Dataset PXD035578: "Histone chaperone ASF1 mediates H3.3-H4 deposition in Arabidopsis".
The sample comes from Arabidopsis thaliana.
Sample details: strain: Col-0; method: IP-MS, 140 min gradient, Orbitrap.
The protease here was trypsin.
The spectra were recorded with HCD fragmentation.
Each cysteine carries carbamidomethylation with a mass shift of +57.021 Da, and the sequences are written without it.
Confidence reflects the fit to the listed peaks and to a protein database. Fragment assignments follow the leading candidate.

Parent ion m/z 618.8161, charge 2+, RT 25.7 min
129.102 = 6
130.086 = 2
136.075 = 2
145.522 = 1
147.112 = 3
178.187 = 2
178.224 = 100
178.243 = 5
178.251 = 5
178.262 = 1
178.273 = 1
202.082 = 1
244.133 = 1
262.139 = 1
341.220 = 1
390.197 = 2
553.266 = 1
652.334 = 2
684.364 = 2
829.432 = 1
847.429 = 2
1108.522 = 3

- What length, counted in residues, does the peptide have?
  Residues: 12.

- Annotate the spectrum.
  129.102 -> y1-H2O | 130.086 -> y1-NH3 | 136.075 -> imm(Y) | 147.112 -> y1 | 244.133 -> y2-H2O | 262.139 -> y2 | 390.197 -> y3 | 553.266 -> y4 | 652.334 -> y5 | 684.364 -> b8 | 847.429 -> b9 | 1108.522 -> y11

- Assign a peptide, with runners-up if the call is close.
  KGGGLGDVYQDK (0.99)

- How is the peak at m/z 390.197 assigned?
  That's y3 at m/z 390.197, in other words the last 3 residues (QDK), charge 1+.